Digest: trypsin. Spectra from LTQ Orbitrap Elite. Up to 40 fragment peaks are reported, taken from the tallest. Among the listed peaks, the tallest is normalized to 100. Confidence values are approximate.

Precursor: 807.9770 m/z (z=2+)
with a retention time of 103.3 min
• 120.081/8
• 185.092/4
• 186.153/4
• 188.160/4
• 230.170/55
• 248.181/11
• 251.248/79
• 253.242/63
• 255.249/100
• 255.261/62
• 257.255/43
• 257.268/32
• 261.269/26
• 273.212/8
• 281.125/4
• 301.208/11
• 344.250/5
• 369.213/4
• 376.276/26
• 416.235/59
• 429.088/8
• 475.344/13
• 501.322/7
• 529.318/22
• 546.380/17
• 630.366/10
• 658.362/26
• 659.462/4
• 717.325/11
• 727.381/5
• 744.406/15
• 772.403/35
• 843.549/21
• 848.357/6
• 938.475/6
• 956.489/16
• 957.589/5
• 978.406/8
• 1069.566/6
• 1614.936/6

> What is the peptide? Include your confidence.
[+229.1629]-ADIENPSIAVK[+229.1629]
Confidence: 0.99

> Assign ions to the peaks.
* 230.170 = whole tag
* 273.212 = a1
* 301.208 = b1
* 369.213 = internal PSIA
* 376.276 = y1
* 416.235 = b2
* 475.344 = y2
* 501.322 = a3
* 529.318 = b3
* 546.380 = y3
* 630.366 = a4
* 658.362 = b4
* 659.462 = y4
* 744.406 = a5
* 772.403 = b5
* 843.549 = y6
* 938.475 = b7-H2O
* 956.489 = b7
* 957.589 = y7
* 1069.566 = b8
* 1614.936 = precursor

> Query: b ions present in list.
b1, b2, b3, b4, b5, b7 and b8.